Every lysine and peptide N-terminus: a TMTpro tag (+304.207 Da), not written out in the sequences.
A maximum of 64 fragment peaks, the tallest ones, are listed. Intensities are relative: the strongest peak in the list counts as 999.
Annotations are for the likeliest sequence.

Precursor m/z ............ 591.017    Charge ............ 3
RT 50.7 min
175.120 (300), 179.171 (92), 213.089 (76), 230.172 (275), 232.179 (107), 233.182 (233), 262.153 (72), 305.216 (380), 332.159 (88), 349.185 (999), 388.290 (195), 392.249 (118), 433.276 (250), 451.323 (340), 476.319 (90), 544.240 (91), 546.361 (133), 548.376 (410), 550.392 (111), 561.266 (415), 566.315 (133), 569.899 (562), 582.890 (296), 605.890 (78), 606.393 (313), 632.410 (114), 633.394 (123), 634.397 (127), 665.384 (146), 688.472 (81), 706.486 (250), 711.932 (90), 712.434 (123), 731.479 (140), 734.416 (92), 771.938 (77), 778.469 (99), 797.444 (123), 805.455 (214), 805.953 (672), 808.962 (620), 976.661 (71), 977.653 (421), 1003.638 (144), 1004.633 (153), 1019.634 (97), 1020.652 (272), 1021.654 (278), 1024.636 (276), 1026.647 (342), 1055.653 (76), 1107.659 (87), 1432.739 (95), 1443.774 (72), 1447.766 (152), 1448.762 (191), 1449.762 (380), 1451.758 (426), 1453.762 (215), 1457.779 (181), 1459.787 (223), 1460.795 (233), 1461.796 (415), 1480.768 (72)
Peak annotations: y1 = 175.120; y2 = 262.153; cleaved tag = 305.216; y3-NH3 = 332.159; y3 = 349.185; b1 = 392.249; y5-NH3 = 544.240; y5 = 561.266; b3 = 566.315; b6^2 = 605.890; b4 = 665.384; b8^2 = 711.932; b8^2 M+1 = 712.434; b5 = 778.469
Peptide candidates:
* SSSVLKPDSSR, probability 99%
Calculated monoisotopic mass: 1770.0133 Da | Share of listed intensity explained: 22% | Cleavages seen: 8 of 10 | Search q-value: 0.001 | Source protein: Adhesion G protein-coupled receptor L1 (Adgrl1, Q80TR1) | Taxon: Mus musculus | Precursor neutral mass: 1770.029 Da

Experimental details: Taxon: Mus musculus. The sample: run type: fraction series; material: hippocampus; fraction: 6. Digestion protease: trypsin. Fragmentation by HCD; spectra measured on Orbitrap Exploris 480.